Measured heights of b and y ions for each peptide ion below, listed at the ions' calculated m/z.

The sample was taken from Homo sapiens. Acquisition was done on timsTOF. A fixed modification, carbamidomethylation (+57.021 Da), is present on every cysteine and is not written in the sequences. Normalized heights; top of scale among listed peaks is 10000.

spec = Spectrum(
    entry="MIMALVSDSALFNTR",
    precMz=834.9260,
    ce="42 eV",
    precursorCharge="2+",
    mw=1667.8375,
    peak_list=[(447.209,10000,"b4"),(721.399,7451,"y6"),(1010.490,7246,"y9"),(1293.680,6938,"y12"),(560.294,6836,"b5"),(808.431,6528,"y7"),(376.172,6431,"b3"),(659.362,6431,"b6"),(650.362,5205,"y5"),(923.458,5205,"y8"),(537.278,5103,"y4"),(1132.574,3774,"b11"),(1109.559,3674,"y10"),(245.132,2245,"b2"),(1424.720,1938,"y13"),(1222.643,919,"y11")]
)

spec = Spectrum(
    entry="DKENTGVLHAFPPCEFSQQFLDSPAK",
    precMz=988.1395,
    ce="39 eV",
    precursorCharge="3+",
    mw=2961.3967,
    peak_list=[(827.383,10000,"y14^2"),(533.270,9092,"b10^2"),(1295.623,8384,"y23^2"),(949.443,8184,"y16^2"),(875.909,7676,"y15^2"),(1167.036,7373,"b20^2"),(1396.674,6665,"y12"),(783.872,5654,"b14^2"),(630.346,5454,"y6"),(517.262,5254,"y5"),(857.436,5049,"b8"),(1212.601,4949,"b11"),(1065.532,4749,"b10"),(1033.531,4546,"y9"),(655.330,3635,"b12^2"),(588.262,3333,"b5"),(1053.491,3232,"y18^2"),(1120.563,2727,"y10")]
)

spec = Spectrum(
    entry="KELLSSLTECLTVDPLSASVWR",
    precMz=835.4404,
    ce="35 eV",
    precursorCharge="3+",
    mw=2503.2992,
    peak_list=[(458.256,10000,"y8^2"),(672.370,7861,"y12^2"),(688.361,7861,"b12^2"),(565.304,7437,"y10^2"),(752.385,7349,"y13^2"),(1161.582,7266,"b10"),(484.313,5898,"b4"),(705.368,5811,"y6"),(771.461,5557,"b7"),(1129.600,5469,"y10"),(795.408,4956,"b14^2"),(843.935,4785,"b15^2"),(915.505,4785,"y8"),(618.336,4443,"y5"),(818.452,4443,"y7"),(361.198,4016,"y2"),(658.377,3674,"b6"),(1001.551,3674,"b9"),(1274.666,2307,"b11"),(1030.532,2136,"y9"),(1230.648,769,"y11")]
)

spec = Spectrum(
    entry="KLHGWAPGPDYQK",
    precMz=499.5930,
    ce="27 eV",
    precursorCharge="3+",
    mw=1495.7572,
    peak_list=[(707.336,10000,"y6"),(693.383,8813,"b6"),(347.195,7798,"b6^2"),(622.346,5312,"b5"),(436.267,5254,"b4"),(650.314,5142,"y5"),(804.389,4294,"y7"),(530.272,4180,"b10^2"),(875.426,3728,"y8"),(553.262,3672,"y4"),(402.698,3276,"y7^2"),(438.235,3276,"y3"),(847.457,3164,"b8"),(275.171,3052,"y2"),(424.232,2769,"b8^2")]
)

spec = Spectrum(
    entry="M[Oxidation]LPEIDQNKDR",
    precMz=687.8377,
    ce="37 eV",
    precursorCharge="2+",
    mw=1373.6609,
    peak_list=[(1114.549,10000,"y9"),(888.453,9805,"y7"),(1017.496,9609,"y8"),(775.369,8037,"y6"),(660.342,7256,"y5"),(358.180,6470,"b3"),(290.146,5688,"y2"),(418.241,5391,"y3"),(487.222,2744,"b4")]
)

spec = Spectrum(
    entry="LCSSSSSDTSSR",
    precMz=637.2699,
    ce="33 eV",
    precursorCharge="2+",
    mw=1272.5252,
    peak_list=[(274.122,10000,"b2"),(535.218,8623,"b5"),(826.354,5400,"y8"),(913.386,5288,"y9"),(739.322,3447,"y7"),(1000.418,2874,"y10")]
)

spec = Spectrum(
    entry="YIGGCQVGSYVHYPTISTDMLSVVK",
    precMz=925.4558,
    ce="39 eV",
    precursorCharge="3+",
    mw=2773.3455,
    peak_list=[(795.913,10000,"y14^2"),(396.220,7983,"y7^2"),(1192.585,6514,"y21^2"),(661.303,6279,"b12^2"),(277.155,5273,"b2"),(334.176,5039,"b3"),(679.287,4419,"b6"),(1249.606,3953,"y23^2"),(999.006,3567,"y18^2"),(1221.096,3333,"y22^2"),(391.198,1705,"b4")]
)

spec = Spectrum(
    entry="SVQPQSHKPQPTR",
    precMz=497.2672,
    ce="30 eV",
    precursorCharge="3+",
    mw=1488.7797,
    peak_list=[(598.331,10000,"y5"),(588.318,9229,"y10^2"),(363.716,8696,"y6^2"),(432.246,4880,"y7^2"),(658.341,4492,"b12^2"),(373.219,4348,"y3"),(726.426,3914,"y6"),(652.347,3381,"y11^2"),(501.278,2996,"y4"),(315.166,2898,"b3"),(863.485,2754,"y7"),(950.517,2754,"y8"),(1175.628,2705,"y10"),(539.791,1498,"y9^2"),(1078.575,435,"y9")]
)

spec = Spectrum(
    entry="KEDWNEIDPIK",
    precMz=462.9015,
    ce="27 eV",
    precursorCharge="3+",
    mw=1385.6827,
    peak_list=[(357.250,10000,"y3"),(472.277,3518,"y4"),(559.251,3518,"b4"),(585.361,3093,"y5"),(373.172,2839,"b3"),(673.294,2712,"b5"),(802.337,2500,"b6"),(714.403,2161,"y6"),(1030.448,635,"b8")]
)

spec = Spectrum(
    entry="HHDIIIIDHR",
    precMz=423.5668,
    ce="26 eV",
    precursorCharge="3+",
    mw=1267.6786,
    peak_list=[(616.320,10000,"b5"),(540.289,8916,"y4"),(312.178,8154,"y2"),(653.373,6436,"y5"),(479.261,5923,"b8^2"),(427.205,5415,"y3"),(766.457,4714,"y6"),(390.152,4077,"b3"),(729.404,3567,"b6"),(503.236,3313,"b4"),(879.541,1465,"y7")]
)

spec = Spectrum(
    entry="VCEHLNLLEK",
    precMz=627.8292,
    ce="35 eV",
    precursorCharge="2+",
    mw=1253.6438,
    peak_list=[(389.239,10000,"y3"),(995.552,7866,"y8"),(979.503,6279,"b8"),(616.366,5913,"y5"),(866.419,5425,"b7"),(639.292,5059,"b5"),(753.335,4878,"b6"),(526.208,4695,"b4"),(866.509,4634,"y7"),(502.324,4329,"y4"),(729.451,4023,"y6"),(389.149,3901,"b3"),(276.155,3599,"y2"),(1155.583,1403,"y9"),(1108.546,671,"b9")]
)

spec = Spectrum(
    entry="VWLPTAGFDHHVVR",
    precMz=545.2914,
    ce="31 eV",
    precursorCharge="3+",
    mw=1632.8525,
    peak_list=[(569.791,10000,"y10^2"),(519.267,5654,"y9^2"),(618.318,5303,"y11^2"),(1138.575,4653,"y10"),(674.860,3826,"y12^2"),(255.661,3782,"y4^2"),(510.315,3782,"y4"),(373.256,3652,"y3"),(274.187,3608,"y2"),(966.490,2957,"y8"),(286.155,2869,"b2"),(1037.528,2651,"y9"),(483.749,2391,"y8^2"),(647.374,2391,"y5"),(762.401,2217,"y6"),(1235.628,478,"y11"),(909.469,391,"y7")]
)

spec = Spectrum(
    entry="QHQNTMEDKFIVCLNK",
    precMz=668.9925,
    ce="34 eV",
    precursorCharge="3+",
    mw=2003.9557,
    peak_list=[(633.339,10000,"y5"),(870.426,9912,"y14^2"),(816.369,9736,"b13^2"),(869.357,6016,"b7"),(806.397,5576,"y13^2"),(698.852,5488,"y11^2"),(609.274,4248,"b5"),(746.423,3894,"y6"),(633.332,2566,"y10^2"),(893.491,974,"y7"),(534.270,797,"y4")]
)